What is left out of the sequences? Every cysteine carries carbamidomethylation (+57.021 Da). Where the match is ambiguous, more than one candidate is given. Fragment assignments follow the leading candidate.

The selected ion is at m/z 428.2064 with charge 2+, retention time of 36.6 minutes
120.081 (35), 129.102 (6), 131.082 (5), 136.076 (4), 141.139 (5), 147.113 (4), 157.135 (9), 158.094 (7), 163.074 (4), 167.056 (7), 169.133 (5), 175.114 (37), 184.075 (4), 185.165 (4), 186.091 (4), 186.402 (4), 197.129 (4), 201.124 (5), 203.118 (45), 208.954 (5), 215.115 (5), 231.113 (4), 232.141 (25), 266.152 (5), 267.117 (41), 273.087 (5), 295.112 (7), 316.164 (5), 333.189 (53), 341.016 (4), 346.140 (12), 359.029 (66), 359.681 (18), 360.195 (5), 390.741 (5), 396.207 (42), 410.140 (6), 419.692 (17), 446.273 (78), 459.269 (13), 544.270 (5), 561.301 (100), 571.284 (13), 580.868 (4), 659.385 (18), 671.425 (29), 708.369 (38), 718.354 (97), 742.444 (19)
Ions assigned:
| m/z | ion |
|---|---|
| 232.141 | y2 +GR |
| 333.189 | y3 +T |
| 446.273 | y4 +L |
| 561.301 | y5 +D |
| 708.369 | y6 +F |
| 295.112 | b2 +M(ox)F |
| 410.140 | b3 +D |
| 158.094 | y1-NH3 |
| 215.115 | y2-NH3 |
| 316.164 | y3-NH3 |
| 544.270 | y5-NH3 |
| 231.113 | b2-CH4SO |
| 346.140 | b3-CH4SO |
| 267.117 | a2 |
| 396.207 | precursor-CH4SO 2+ |
| 419.692 | precursor-NH3 2+ |
| 120.081 | immonium F |
Hits: {"M(ox)FDLTGR": "confident"}
Theoretical neutral mass: 854.3956 Da; Precursor mass error: +3.0 ppm; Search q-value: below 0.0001; Neutral mass: 854.398 Da; Order not fixed by the main ion series: G6-R7

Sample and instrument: Sampled organism(s): Brucella abortus. Experimental condition: strain: 104-M; material: cells. Digestion protease: trypsin. Source instrument: Q Exactive.